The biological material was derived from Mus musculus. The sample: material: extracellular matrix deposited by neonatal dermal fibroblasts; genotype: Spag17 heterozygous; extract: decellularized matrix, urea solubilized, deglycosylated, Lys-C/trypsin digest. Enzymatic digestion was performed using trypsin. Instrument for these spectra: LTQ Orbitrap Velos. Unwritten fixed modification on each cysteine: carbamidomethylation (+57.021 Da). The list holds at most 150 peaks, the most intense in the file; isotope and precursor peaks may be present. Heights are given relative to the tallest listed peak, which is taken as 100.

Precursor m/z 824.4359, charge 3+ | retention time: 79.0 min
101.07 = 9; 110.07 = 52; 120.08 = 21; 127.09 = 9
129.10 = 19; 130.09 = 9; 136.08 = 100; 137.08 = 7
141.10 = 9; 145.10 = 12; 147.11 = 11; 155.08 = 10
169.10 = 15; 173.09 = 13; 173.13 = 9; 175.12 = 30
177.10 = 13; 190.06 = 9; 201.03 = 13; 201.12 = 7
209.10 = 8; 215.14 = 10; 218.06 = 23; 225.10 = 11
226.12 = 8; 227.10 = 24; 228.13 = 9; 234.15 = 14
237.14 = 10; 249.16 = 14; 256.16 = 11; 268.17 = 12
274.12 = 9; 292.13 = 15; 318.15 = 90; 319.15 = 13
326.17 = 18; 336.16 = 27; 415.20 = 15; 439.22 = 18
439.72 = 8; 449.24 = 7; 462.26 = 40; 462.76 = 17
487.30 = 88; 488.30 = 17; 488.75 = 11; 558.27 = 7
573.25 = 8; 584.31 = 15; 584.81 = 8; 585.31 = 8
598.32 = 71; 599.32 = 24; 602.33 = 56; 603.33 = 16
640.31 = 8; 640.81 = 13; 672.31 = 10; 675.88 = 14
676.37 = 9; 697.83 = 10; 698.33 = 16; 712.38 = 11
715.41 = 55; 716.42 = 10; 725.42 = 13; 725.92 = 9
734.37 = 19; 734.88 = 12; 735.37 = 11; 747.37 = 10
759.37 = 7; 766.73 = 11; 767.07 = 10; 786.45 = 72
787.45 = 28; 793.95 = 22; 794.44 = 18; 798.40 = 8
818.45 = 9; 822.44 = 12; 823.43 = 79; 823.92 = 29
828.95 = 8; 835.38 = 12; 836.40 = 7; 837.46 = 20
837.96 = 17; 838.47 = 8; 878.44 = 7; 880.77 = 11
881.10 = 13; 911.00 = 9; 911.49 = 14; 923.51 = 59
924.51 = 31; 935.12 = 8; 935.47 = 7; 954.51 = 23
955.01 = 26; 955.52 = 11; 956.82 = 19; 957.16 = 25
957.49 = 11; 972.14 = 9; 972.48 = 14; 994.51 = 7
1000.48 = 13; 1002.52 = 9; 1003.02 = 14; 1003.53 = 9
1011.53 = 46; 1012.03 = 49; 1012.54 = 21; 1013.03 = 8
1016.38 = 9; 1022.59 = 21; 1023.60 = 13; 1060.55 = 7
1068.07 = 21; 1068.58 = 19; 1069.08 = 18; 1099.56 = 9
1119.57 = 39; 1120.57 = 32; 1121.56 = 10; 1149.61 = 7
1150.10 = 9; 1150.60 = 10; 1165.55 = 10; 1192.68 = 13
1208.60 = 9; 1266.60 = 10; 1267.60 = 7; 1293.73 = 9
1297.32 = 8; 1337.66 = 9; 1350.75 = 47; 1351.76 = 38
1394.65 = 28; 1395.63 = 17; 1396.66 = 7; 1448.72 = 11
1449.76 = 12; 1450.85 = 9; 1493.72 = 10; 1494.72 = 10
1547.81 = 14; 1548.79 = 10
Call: ATYLNSFSHVGTGIVHAIN[+0.9840]NVVR selected as M+1
Confidence in the match: 0.90
Other contenders: none in contention
Modifications: deamidation on N19 | Formula: C110H172N32O33 | Share of listed intensity explained: 52% | Bonds covered: 17 of 22 | Source protein: Collagen alpha-2(VI) chain (Col6a2, Q02788) | Observed mass: 2470.286 Da (M+1 peak) | Order not fixed by the main ion series: A1-T2, H9-V10, G13-I14, N20-V22
Fragment matches:
immonium Y: 136.08
b3-H2O: 318.15
y4: 487.30
y7: 786.45
y8: 923.51
y5: 602.33
y6: 715.41
immonium H: 110.07
y19^2+ isotope: 1012.03
y13: 1350.75
y19^2+: 1011.53
y8^2+: 462.26
y13 isotope: 1351.76
y8 isotope: 924.51
y1: 175.12
y7 isotope: 787.45
b3: 336.16
y18^2+ isotope: 955.01
y18^2+: 954.51
y15^2+: 793.95
immonium F: 120.08
y20^2+: 1068.07
y16^2+: 837.46
y20^2+ isotope: 1068.58
y15^2+ isotope: 794.44
y20^2+ 2nd isotope: 1069.08
y16^2+ isotope: 837.96
y8^2+ isotope: 462.76
y4 isotope: 488.30
y5 isotope: 603.33
y19-NH3^2+: 1003.02
y17^2+ isotope: 911.49
y13^2+: 675.88
b2: 173.09
y11: 1192.68
b3-H2O isotope: 319.15
a2: 145.10
b14: 1448.72
SH internal: 225.10
y20^3+: 712.38
y21^3+: 766.73
b2-H2O: 155.08
y21^3+ isotope: 767.07
y19-H2O^2+: 1002.52
y17^2+: 911.00
LN internal: 228.13
y19-NH3^2+ isotope: 1003.53
y12: 1293.73
y16-NH3^2+: 828.95
HA internal: 209.10
y16^2+ 2nd isotope: 838.47
b17^2+: 878.44
b4: 449.24
y21^2+: 1149.61
immonium Y isotope: 137.08